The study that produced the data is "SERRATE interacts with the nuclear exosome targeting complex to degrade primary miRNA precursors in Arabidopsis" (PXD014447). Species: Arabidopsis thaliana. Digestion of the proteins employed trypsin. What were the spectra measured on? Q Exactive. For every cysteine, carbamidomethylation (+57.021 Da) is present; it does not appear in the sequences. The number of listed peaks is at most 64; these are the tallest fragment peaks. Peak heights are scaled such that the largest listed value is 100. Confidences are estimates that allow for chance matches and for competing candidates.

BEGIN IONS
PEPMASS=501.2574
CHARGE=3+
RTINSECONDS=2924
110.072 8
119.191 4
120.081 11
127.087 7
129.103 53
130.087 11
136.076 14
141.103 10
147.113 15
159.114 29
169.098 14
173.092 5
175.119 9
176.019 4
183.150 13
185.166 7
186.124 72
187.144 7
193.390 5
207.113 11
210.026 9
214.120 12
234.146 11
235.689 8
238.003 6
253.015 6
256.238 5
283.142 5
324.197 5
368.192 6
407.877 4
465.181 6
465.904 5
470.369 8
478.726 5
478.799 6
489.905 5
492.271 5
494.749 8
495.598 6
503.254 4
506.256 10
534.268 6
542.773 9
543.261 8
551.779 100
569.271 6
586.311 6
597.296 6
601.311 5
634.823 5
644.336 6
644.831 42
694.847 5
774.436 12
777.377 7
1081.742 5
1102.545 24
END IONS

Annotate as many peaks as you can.
147.113: y1 | 234.146: y2 | 506.256: y5 | 777.377: y7 | 503.254: y9^2 | 1102.545: y10 | 551.779: y10^2 | 601.311: y11^2 | 644.831: y12^2 | 214.120: b2 | 634.823: b12^2 | 129.103: y1-18 | 130.087: y1-17 | 542.773: y10-18^2 | 543.261: y10-17^2 | 283.142: b3-18 | 186.124: a2

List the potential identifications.
NVSVPIDRDTGNSK
Posterior probability: 0.99

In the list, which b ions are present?
b2 and b12.

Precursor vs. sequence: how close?
m/z (calc) = 501.2584; error = -1.9 ppm.

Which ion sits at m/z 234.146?
m/z 234.146 = y2; the last 2 residues (SK), charge 1+.